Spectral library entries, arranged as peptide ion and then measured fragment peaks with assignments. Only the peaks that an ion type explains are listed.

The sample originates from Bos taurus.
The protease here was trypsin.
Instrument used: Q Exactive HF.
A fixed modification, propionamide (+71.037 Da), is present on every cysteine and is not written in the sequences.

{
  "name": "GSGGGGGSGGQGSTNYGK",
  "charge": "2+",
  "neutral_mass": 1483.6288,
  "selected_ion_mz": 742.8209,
  "masses": [1112.500, 1055.472, 968.437, 911.413, 733.815, 726.340, 670.806, 481.243, 367.197, 355.136, 259.101, 241.093, 204.134, 145.060],
  "heights": [6855, 3876, 7728, 5248, 4131, 10000, 2925, 4202, 5621, 4241, 3084, 2689, 8711, 3268],
  "ann": ["y12", "y11", "y10", "y9", "precursor-H2O++", "y7", "y16++", "y4", "y3", "b6-H2O", "b4", "b4-H2O", "y2", "b2"]
}
Confidence: 99%

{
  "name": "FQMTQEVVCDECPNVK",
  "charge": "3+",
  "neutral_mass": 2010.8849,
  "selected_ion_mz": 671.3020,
  "masses": [1148.503, 1049.422, 875.383, 765.320, 760.359, 748.290, 747.296, 636.275, 631.318, 525.218, 490.204, 457.276, 419.120, 311.170, 276.132, 246.181, 147.112],
  "heights": [3689, 8482, 6745, 2203, 2062, 2010, 2176, 2062, 2961, 2043, 2290, 10000, 2475, 3289, 2856, 5591, 6202],
  "ann": ["y9", "y8", "y7", "b6", "y6", "b6-NH3", "b6-H2O", "b5", "y5", "y8++", "b4-H2O", "y4", "internal CDE", "internal PNV", "b2", "y2", "y1"]
}
Confidence: 99%

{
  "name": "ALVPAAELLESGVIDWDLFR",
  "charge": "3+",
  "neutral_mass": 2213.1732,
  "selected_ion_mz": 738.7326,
  "masses": [1450.751, 1449.742, 1336.653, 1318.640, 1207.615, 1120.575, 1063.554, 964.487, 851.404, 765.449, 736.376, 652.371, 595.346, 550.299, 482.262, 435.271, 369.176, 322.187, 314.170, 284.196, 243.135, 240.134, 229.118, 215.139, 201.122, 201.087, 197.127, 185.128, 175.118, 169.098, 159.092, 157.133],
  "heights": [1012, 906, 2496, 778, 3772, 2651, 1055, 7573, 9409, 1218, 6953, 866, 2668, 2859, 3420, 3501, 3728, 1431, 1162, 2413, 1164, 1420, 746, 1125, 869, 991, 698, 10000, 2788, 1935, 1670, 5527],
  "ann": ["y12 iso1", "y12", "y11", "y11-H2O", "y10", "y9", "y8", "y7", "y6", "b8", "y5", "b7", "internal PAAELL", "y4", "internal PAAEL", "y3", "internal PAAE", "y2", "internal AEL", "b3", "internal EL", "internal PAA", "internal ID", "internal EL-CO", "internal ID-CO", "internal AE", "internal VP", "b2", "y1", "internal PA", "Imm-W", "a2"]
}
Confidence: 99%

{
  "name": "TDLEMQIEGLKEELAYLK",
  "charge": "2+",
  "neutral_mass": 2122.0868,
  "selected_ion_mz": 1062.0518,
  "masses": [1664.875, 1533.848, 1405.799, 1292.709, 1274.677, 1163.668, 1130.532, 1053.541, 1053.030, 993.560, 954.006, 942.429, 932.466, 865.459, 832.948, 831.388, 736.416, 718.302, 607.380, 590.249, 502.231, 494.293, 459.207, 441.195, 431.210, 423.259, 374.174, 358.163, 330.164, 260.195, 260.105, 243.134, 242.186, 217.082, 147.113],
  "heights": [2014, 2152, 5120, 10000, 1666, 7374, 1346, 2463, 1293, 1914, 2561, 1032, 1146, 2687, 2717, 2611, 2047, 4330, 1487, 3197, 1252, 3104, 8325, 1625, 1848, 2790, 1210, 1050, 4133, 4740, 1429, 2808, 1027, 2679, 4202],
  "ann": ["y14", "y13", "y12", "y11", "y11-H2O", "y10", "b10", "precursor-NH3++", "precursor-H2O++", "y8", "y16++", "b8-H2O", "b16++", "y7", "y14++", "b7", "y6", "b6", "y5", "b5", "internal LEMQ", "y4", "b4", "b4-H2O", "a4", "y3", "internal LEM", "internal DLE", "b3", "y2", "internal MQ", "internal LE", "y2-H2O", "b2", "y1"]
}
Confidence: 99%